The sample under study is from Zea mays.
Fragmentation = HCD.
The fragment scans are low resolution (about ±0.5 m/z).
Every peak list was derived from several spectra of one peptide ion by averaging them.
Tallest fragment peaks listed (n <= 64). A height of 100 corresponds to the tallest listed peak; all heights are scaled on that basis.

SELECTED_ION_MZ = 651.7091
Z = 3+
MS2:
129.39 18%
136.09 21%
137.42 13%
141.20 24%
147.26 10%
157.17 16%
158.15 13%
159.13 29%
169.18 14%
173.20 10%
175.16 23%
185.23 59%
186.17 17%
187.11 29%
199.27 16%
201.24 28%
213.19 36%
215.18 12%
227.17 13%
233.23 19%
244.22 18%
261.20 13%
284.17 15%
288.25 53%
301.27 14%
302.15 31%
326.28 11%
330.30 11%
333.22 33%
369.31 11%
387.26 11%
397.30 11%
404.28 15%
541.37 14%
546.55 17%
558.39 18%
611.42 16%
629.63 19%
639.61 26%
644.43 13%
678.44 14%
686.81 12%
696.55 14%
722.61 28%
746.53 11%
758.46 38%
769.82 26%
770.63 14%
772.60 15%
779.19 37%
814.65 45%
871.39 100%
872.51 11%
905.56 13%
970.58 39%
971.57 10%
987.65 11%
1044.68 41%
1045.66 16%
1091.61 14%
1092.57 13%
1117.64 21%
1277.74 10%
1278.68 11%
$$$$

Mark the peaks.
175.16 is y(1)+ +R; 288.25 is y(2)+ +I; 644.43 is y(5)+ +LQD; 772.60 is y(6)+ +Q; 987.65 is y(8)+ +SK; 1044.68 is y(9)+ +G; 629.63 is y(11)++ +NV; 686.81 is y(12)++ +D; 722.61 is y(13)++ +A; 779.19 is y(14)++ +L; 814.65 is y(15)++ +A; 871.39 is y(16)++ +I; 213.19 is b(2)+ +VL; 326.28 is b(3)+ +I; 397.30 is b(4)+ +A; 696.55 is b(7)+ +LAD; 157.17 is y(1)-H2O+; 970.58 is y(8)-NH3+; 185.23 is a(2)+; 369.31 is a(4)+; 971.57 is y(8)-NH3+ iso1; 1045.66 is y(9)+ iso1

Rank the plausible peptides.
VLIALADNVGSKQLQDIR, probability 0.99

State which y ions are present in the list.
y1, y2, y5, y6, y8, y9, y11, y12, y13, y14, y15 and y16.

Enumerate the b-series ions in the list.
b2, b3, b4 and b7.

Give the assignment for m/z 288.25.
The peak at m/z 288.25 comes from y(2)+, that is, the last 2 residues (IR), charge 1+.

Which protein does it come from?
Large ribosomal subunit protein uL10 (RP-P0, O24573), residues 28 to 45.